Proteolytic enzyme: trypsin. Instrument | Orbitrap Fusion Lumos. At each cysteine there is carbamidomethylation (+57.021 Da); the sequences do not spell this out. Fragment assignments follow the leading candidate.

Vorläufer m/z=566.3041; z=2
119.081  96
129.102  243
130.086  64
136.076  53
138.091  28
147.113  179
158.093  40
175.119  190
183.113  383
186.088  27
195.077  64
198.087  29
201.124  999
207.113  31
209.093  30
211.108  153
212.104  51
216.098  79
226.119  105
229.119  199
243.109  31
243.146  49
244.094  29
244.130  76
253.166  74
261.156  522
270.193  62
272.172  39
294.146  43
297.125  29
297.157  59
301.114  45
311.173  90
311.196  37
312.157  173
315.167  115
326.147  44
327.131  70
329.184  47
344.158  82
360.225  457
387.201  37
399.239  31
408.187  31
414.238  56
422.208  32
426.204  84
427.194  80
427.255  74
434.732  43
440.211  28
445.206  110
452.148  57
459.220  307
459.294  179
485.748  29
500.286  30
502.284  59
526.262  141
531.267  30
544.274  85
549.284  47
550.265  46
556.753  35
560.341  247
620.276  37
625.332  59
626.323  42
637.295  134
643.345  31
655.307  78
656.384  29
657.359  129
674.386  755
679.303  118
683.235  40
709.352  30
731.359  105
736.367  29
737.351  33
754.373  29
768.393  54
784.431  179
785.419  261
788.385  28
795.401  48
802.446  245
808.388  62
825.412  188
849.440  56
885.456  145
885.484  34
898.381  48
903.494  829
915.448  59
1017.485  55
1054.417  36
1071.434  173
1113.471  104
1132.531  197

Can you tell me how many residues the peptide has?
The peptide has 10 residues.

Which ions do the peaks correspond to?
147.113 -> y1 | 261.156 -> y2 | 360.225 -> y3 | 459.294 -> y4 | 560.341 -> y5 | 674.386 -> y6 | 802.446 -> y7 | 903.494 -> y8 | 229.119 -> b2 | 129.102 -> y1-H2O | 130.086 -> y1-NH3 | 243.146 -> y2-H2O | 244.130 -> y2-NH3 | 657.359 -> y6-NH3 | 329.184 -> y6-NH3(2+) | 784.431 -> y7-H2O | 785.419 -> y7-NH3 | 885.484 -> y8-H2O | 211.108 -> b2-H2O | 312.157 -> b3-H2O | 440.211 -> b4-H2O | 655.307 -> b6-H2O | 754.373 -> b7-H2O | 201.124 -> a2 | 198.087 -> internal-NT-H2O | 216.098 -> internal-NT | 243.109 -> internal-QN | 297.157 -> internal-NTV-H2O | 315.167 -> internal-NTV | 326.147 -> internal-TQN-H2O | 344.158 -> internal-TQN | 414.238 -> internal-NTVV | 445.206 -> internal-TQNT

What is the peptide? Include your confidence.
EVTQNTVVNK 0.99